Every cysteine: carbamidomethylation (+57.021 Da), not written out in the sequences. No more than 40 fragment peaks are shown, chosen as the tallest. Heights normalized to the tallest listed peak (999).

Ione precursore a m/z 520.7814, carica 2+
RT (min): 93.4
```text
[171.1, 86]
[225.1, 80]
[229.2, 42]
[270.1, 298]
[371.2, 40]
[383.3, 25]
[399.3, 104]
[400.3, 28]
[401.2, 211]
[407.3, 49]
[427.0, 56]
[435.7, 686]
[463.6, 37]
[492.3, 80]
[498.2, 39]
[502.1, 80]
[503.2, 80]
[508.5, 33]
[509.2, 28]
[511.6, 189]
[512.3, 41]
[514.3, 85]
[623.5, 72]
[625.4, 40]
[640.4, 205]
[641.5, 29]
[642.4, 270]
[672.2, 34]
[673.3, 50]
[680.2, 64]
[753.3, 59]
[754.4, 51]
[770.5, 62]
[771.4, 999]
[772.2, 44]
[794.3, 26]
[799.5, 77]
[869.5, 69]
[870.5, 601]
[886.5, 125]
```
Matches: {"GLVEQLMDK[+8.0142]": "99%"}
Molecular formula: C38[13C]6H77N9[15N]2O15S; Error: +1.8 ppm; Bonds covered: 7 of 8; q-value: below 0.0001; Protein match: Pseudouridine synthase (NWMN_1108, A0A0H3K874); Location: 157-165; Order not shown by the fragments: M7-D8
Identified fragments: 171.1 [b2] | 270.1 [y2 or b3] | 371.2 [a4] | 383.3 [y3-H2O] | 399.3 [b4] | 400.3 [b4 M+1] | 401.2 [y3] | 435.7 [y7++] | 492.3 [y8++] | 509.2 [b5-H2O] | 511.6 [p-H2O++] | 514.3 [y4] | 623.5 [b6-NH3] | 625.4 [y5-NH3] | 640.4 [b6] | 641.5 [b6 M+1] | 642.4 [y5] | 771.4 [y6] | 869.5 [b8-NH3] | 870.5 [y7] | 886.5 [b8]

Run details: The sample was taken from Staphylococcus aureus subsp. aureus str. Newman. The sample was digested using trypsin. Fragmentation was carried out by CID. The fragment scans are low resolution (about ±0.5 m/z).